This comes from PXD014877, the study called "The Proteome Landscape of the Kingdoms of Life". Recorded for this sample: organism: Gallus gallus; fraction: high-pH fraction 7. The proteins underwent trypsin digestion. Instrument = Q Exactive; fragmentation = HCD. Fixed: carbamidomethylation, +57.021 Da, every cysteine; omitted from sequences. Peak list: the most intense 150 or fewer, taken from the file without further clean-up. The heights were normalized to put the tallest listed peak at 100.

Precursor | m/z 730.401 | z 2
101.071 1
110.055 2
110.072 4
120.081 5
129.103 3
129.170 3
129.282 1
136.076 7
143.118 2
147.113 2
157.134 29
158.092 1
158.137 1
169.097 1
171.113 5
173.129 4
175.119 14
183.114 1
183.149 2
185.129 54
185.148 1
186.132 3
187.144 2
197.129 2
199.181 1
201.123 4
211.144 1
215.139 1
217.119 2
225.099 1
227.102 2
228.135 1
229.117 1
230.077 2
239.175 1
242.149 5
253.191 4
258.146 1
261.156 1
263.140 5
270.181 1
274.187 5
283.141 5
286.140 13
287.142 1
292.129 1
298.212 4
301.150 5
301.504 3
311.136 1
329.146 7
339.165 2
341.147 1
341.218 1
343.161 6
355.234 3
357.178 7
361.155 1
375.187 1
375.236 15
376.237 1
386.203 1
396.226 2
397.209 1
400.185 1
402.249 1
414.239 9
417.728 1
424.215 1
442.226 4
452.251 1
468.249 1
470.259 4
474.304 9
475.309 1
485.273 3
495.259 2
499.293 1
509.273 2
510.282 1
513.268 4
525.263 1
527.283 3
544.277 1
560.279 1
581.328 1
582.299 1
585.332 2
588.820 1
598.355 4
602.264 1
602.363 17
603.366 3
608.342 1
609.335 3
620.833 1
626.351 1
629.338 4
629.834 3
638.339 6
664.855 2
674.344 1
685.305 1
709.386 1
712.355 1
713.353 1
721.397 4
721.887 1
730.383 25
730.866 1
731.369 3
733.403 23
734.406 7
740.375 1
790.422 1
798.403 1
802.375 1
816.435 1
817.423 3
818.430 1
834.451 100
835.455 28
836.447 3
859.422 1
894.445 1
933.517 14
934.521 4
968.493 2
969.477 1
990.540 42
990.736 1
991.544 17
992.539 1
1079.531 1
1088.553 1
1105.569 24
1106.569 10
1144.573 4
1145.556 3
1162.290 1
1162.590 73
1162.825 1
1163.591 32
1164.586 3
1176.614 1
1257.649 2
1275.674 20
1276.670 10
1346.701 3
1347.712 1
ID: LALGDGVTMQVTVR [secure, 99%]
PTMs: none; Intensity explained: 80%; Bonds covered: 13 of 13; Protein: Coatomer subunit gamma (COPG2, A0A8V0XLV1); Residues: 826-839; Organism: Gallus gallus; Residues whose order the peaks leave open: none
Annotation:
- 101.071: imm Q
- 143.118: int(LG-28)
- 157.134: a2
- 158.092: y1-17
- 158.137: a2 M+1
- 171.113: int(LG)
- 173.129: int(VT-28)
- 175.119: y1
- 183.114: int(VT-18)
- 185.129: b2
- 186.132: b2 M+1
- 201.123: int(VT)
- 228.135: int(QV)
- 230.077: int(GDG)
- 242.149: int(ALG)
- 258.146: int(GVT)
- 274.187: y2
- 286.140: int(LGD)
- 287.142: int(LGD) M+1
- 298.212: b3
- 329.146: int(GDGV)
- 343.161: int(LGDG)
- 355.234: b4
- 357.178: int(ALGD)
- 361.155: int(TMQ)
- 375.236: y3
- 376.237: y3 M+1
- 417.728: y7(2+)
- 452.251: b5-18
- 470.259: b5
- 474.304: y4
- 475.309: y4 M+1
- 509.273: b6-18
- 527.283: b6
- 544.277: y10-18(2+)
- 585.332: y5-17
- 598.355: a7
- 602.363: y5
- 603.366: y5 M+1
- 608.342: b7-18
- 626.351: b7
- 629.338: y12-18(2+)
- 629.834: y12-18(2+) M+1
- 638.339: y12(2+)
- 664.855: y13-18(2+)
- 709.386: b8-18
- 721.397: prec-18(2+)
- 721.887: prec-17(2+)
- 733.403: y6
- 734.406: y6 M+1
- 816.435: y7-18
- 817.423: y7-17
- 818.430: y7-17 M+1
- 834.451: y7
- 835.455: y7 M+1
- 933.517: y8
- 934.521: y8 M+1
- 968.493: b10-18
- 969.477: b10-17
- 990.540: y9
- 991.544: y9 M+1
- 992.539: y9 M+2
- 1105.569: y10
- 1106.569: y10 M+1
- 1144.573: y11-18
- 1145.556: y11-17
- 1162.590: y11
- 1163.591: y11 M+1
- 1164.586: y11 M+2
- 1275.674: y12
- 1276.670: y12 M+1
- 1346.701: y13
- 1347.712: y13 M+1